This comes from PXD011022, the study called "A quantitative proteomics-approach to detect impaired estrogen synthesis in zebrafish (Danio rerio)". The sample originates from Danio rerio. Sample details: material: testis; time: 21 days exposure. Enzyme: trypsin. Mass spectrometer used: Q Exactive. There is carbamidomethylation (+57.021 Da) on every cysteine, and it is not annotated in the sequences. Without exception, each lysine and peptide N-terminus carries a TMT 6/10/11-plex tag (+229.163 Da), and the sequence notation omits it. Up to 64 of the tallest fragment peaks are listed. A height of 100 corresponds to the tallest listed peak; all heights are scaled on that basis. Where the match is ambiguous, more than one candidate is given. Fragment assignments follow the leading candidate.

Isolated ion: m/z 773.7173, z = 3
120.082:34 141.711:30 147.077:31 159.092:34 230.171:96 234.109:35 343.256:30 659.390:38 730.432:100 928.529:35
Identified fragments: 147.08 [y1 +Q], 234.11 [y2 +S], 343.26 [b1 +I], 659.39 [b4 +SQT], 730.43 [b5 +A], 159.09 [immonium W], 230.17 [cleaved tag]
Assignment: ISQTAPEWTAQAIEAQMSQ
P(correct): 90%
Other contenders: none found
Modifications: only the fixed ones | Formula: C97[13C]4H160N25[15N]O34S | Calculated monoisotopic mass: 2318.1416 Da | Error: -4.9 ppm | Cleavages seen: 5 of 18 | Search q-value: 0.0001 | From protein: COP9 signalosome complex subunit 4 (cops4, Q6P0H6) | Residues: 388-406 | Taxon: Danio rerio | Measured neutral mass: 2318.130 Da